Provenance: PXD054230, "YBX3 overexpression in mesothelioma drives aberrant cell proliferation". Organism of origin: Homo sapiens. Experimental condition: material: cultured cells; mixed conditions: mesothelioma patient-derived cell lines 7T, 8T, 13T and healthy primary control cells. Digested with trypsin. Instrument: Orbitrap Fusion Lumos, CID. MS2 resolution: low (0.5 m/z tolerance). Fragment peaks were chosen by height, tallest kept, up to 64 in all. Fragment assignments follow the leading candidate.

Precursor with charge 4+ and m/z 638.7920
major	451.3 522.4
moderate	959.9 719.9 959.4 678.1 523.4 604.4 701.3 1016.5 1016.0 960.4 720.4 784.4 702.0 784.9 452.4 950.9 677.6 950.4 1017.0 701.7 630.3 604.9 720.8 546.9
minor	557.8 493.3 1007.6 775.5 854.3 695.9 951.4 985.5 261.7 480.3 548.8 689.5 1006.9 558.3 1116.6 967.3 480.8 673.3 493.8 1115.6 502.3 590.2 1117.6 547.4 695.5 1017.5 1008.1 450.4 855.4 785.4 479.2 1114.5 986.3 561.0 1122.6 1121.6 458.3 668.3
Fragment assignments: 451.3 = y1 +K(tmtpro), 522.4 = y2 +A, 261.7 = y2^2, 546.9 = y7^2, 604.4 = y8^2 +D, 719.9 = y10^2 +C(cam)A, 784.4 = y11^2 +E, 702.0 = y16^3, 985.5 = b8, 493.3 = b8^2, 1114.5 = b9 +E, 557.8 = b9^2, 673.3 = b11^2 +C(cam)A, 959.4 = b16^2, 1016.0 = b17^2 +L, 678.1 = b17^3, 775.5 = y11-H2O^2, 854.3 = b7-H2O, 967.3 = b8-H2O, 548.8 = b9-H2O^2, 950.4 = b16-H2O^2, 1006.9 = b17-H2O^2, 452.4 = y1 isotope, 855.4 = b7-H2O isotope, 986.3 = b8 isotope
Call: EC(cam)C(cam)HGDLLEC(cam)ADDRADLAK(tmtpro)
Estimated probability: 0.99
Modifications: carbamidomethylation on C2, carbamidomethylation on C3, carbamidomethylation on C10 and a TMTpro tag on K19; Chemical formula: C96[13C]7H167N29[15N]2O38S3; Intensity explained: 51%; Backbone bonds with an ion: 8 of 18; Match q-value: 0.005; Observed mass: 2551.139 Da; Order taken from the database: E1-C3, H4-L8, C10-A11, D13-D16